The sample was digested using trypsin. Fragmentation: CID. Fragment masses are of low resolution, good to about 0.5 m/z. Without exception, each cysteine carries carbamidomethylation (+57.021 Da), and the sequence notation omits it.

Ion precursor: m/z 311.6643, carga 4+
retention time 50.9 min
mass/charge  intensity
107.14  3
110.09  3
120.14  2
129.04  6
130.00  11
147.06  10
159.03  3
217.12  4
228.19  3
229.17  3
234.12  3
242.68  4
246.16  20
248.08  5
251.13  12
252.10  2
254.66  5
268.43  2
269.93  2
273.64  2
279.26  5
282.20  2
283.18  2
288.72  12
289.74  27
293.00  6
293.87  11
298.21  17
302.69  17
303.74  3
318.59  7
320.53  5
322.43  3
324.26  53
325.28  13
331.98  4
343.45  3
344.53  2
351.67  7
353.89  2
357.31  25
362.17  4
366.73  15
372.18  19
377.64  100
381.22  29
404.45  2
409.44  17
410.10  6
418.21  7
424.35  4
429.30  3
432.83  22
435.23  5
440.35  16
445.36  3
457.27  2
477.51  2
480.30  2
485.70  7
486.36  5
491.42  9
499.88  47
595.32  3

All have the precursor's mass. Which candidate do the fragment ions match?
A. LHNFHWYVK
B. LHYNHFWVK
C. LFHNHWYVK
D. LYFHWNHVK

It's A: LHNFHWYVK. Matched b and y ions: 16 for A, 9 for B, 13 for C and 7 for D.

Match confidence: firm
Fragment matches:
imm(H)	110.09
imm(F)	120.14
y1-NH3	130.00
y1	147.06
imm(W)	159.03
y2	246.16
b2	251.13
y6+++	293.87
y4++	298.21
y5++ or b8+++	366.73
y8+++	377.64
b6-H2O++ or y3	409.44
y6++	440.35
b7++	499.88
y4	595.32